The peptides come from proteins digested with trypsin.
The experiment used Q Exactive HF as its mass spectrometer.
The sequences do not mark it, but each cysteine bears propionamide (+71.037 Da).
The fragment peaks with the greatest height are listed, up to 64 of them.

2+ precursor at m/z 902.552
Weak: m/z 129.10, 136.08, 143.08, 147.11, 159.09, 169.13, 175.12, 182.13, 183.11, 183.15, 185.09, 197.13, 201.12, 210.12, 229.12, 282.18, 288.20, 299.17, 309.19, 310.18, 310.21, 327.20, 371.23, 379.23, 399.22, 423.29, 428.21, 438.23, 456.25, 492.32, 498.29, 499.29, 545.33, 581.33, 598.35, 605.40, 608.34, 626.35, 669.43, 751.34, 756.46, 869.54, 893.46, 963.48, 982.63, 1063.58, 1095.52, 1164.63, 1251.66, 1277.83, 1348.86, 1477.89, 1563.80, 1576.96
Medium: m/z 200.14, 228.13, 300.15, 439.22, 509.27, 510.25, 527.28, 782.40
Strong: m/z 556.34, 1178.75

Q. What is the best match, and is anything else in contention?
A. QVVEAVPVLLSIPGLAAK (confident)

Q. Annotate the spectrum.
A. 129.10 -> y1-H2O; 143.08 -> int AA; 147.11 -> y1; 169.13 -> int VP-CO; 197.13 -> int VP; 200.14 -> a2; 201.12 -> y2-NH3; 210.12 -> b2-H2O; 228.13 -> b2; 229.12 -> int VE; 300.15 -> int VEA; 309.19 -> b3-H2O; 310.18 -> b3-NH3; 310.21 -> int PVL; 327.20 -> b3; 399.22 -> int VVEA; 423.29 -> int PVLL; 438.23 -> b4-H2O; 439.22 -> b4-NH3; 456.25 -> b4; 499.29 -> a5; 509.27 -> b5-H2O; 510.25 -> b5-NH3; 527.28 -> b5; 556.34 -> y6; 598.35 -> a6; 608.34 -> b6-H2O; 626.35 -> b6; 669.43 -> y7; 756.46 -> y8; 869.54 -> y9; 982.63 -> y10; 1178.75 -> y12; 1348.86 -> y14; 1477.89 -> y15; 1576.96 -> y16

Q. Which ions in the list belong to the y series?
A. y1, y6, y7, y8, y9, y10, y12, y14, y15 and y16.

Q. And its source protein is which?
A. Cytochrome P450 (CYP2D43, A0AAF6DLP2), residues 226 to 243; the same sequence is also encoded elsewhere (other genes: 1).